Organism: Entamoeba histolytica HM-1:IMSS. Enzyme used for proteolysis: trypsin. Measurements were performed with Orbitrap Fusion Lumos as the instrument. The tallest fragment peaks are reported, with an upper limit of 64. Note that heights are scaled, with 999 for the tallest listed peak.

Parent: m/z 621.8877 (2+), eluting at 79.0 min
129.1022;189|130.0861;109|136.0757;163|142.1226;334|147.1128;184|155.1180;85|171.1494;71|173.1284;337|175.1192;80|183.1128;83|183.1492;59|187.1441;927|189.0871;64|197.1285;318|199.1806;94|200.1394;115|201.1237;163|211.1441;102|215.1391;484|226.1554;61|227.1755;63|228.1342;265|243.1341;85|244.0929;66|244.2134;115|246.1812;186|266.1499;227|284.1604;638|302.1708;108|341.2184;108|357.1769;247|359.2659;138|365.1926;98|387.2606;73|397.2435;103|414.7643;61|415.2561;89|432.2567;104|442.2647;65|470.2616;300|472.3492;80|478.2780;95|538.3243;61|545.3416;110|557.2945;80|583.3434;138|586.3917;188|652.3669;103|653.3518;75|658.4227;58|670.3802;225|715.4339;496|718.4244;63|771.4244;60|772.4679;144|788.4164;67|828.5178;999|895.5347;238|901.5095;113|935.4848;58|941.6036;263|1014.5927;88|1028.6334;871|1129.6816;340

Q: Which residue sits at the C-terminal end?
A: Lysine, K.

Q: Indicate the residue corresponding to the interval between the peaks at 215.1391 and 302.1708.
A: The gap comes to 87.0317. The residue that fits is serine (S), residue mass 87.0320.

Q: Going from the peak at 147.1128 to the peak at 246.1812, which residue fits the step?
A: gap=99.0684; residue=valine (V); residue mass=99.0684

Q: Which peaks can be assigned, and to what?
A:
147.11 y1
246.18 y2
359.27 y3
472.35 y4
586.39 y5
715.43 y6
828.52 y7
414.76 y7^2
941.60 y8
1028.63 y9
1129.68 y10
215.14 b2
302.17 b3
415.26 b4
771.42 b7
129.10 y1-H2O
130.09 y1-NH3
197.13 b2-H2O
284.16 b3-H2O
397.24 b4-H2O
187.14 a2
387.26 a4
173.13 internal-SI-CO
183.11 internal-SI-H2O
189.09 internal-TS
199.18 internal-IL-CO
200.14 internal-NL-CO
201.12 internal-SI
227.18 internal-IL
228.13 internal-NL
243.13 internal-LE
244.09 internal-EN
341.22 internal-NLI
357.18 internal-LEN
470.26 internal-ILEN

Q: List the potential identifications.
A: ITSILENLIVK
Reliability: 99%

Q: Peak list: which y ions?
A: y1, y2, y3, y4, y5, y6, y7, y8, y9 and y10.

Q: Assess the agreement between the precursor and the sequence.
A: theoretical_mz=621.8870; error=+1.1 ppm.

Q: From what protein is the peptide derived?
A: Dilute domain-containing protein (EHI_192140, C4M754), residues 504 to 514.